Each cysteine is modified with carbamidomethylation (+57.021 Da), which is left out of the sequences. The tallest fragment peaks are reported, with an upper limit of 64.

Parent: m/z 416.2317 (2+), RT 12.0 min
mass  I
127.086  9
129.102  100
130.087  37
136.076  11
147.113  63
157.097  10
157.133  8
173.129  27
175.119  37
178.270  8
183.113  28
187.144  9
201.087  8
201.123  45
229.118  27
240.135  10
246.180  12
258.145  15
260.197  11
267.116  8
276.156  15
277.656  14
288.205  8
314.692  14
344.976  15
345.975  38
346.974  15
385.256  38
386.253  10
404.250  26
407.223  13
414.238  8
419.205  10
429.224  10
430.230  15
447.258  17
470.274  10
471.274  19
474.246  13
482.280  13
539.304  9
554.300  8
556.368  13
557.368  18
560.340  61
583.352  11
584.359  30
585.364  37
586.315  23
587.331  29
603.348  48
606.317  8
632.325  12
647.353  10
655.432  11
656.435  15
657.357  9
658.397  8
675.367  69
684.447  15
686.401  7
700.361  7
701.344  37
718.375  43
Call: LDGVK(+43.01)EK, probability 0.90
Modified residues: carbamylation on K5
Mass error: -1.1 ppm
Bonds covered: 5 of 6
Protein match: Albumin (Alb, P07724)
Organism: Mus musculus
Order not fixed by the main ion series: G3-V4
Peak identities: 129.102 -> y1-H2O, 130.087 -> y1-NH3, 147.113 -> y1, 201.123 -> a2, 229.118 -> b2, 258.145 -> a3, 276.156 -> y2, 430.230 -> y3-NH3, 447.258 -> y3, 586.315 -> y5-NH3, 603.348 -> y5, 700.361 -> y6-H2O, 701.344 -> y6-NH3, 718.375 -> y6

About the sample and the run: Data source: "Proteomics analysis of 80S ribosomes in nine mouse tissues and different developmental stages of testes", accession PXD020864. In terms of species, the sample is from Mus musculus. Sample details: material: kidney; time: adult; extract: 80S ribosome (monosome) proteins. Digestion: trypsin. Spectra were acquired by HCD fragmentation; the instrument was Orbitrap Fusion Lumos.